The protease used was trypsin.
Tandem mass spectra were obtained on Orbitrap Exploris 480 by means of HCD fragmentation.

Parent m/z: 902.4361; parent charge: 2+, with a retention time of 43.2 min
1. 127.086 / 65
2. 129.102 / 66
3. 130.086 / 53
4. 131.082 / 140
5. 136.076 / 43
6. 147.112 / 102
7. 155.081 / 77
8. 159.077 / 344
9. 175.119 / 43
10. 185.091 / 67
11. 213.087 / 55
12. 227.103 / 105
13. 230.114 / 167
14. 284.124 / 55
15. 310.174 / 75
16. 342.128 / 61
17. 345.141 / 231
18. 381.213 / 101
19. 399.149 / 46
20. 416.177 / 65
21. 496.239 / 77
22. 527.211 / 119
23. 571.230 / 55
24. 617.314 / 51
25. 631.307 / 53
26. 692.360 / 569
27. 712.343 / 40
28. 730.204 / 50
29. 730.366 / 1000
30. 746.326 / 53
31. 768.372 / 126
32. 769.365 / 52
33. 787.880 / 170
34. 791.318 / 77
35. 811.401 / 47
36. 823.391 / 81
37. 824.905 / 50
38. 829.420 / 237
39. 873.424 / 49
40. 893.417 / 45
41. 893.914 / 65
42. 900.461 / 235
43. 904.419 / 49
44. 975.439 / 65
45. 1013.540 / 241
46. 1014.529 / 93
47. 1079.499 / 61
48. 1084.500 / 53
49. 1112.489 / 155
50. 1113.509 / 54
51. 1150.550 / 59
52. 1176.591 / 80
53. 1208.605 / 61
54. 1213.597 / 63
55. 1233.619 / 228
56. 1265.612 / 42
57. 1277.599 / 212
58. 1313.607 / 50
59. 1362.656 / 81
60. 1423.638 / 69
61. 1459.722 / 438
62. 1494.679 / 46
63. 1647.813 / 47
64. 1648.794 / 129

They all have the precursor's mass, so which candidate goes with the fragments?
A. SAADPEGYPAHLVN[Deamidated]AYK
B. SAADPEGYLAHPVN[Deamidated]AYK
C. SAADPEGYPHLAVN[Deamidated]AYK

Option B: SAADPEGYLAHPVN[Deamidated]AYK. Counting the matched b and y ions gives 20 for A, 26 for B and 20 for C.

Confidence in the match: confident
Labelled peaks: y1 = 147.112 | y2 = 310.174 | y3 = 381.213 | y4 = 496.239 | y6 = 692.360 | y7 = 829.420 | y8 = 900.461 | y9 = 1013.540 | y10 = 1176.591 | y11 = 1233.619 | y11^2 = 617.314 | y12 = 1362.656 | y13 = 1459.722 | y13^2 = 730.366 | y14^2 = 787.880 | y15^2 = 823.391 | b2 = 159.077 | b3 = 230.114 | b4 = 345.141 | b6 = 571.230 | b8 = 791.318 | b9 = 904.419 | b10 = 975.439 | b11 = 1112.489 | b14 = 1423.638 | b15 = 1494.679 | y1-H2O = 129.102 | y1-NH3 = 130.086 | a2 = 131.082 | a11 = 1084.500 | prec-H2O^2 = 893.417 | prec-NH3^2 = 893.914 | DP-CO internal = 185.091 | DP internal = 213.087 | PE internal = 227.103 | ADP internal = 284.124 | DPE internal = 342.128 | DPEG internal = 399.149 | PEGYLA internal = 631.307 | Y immonium = 136.076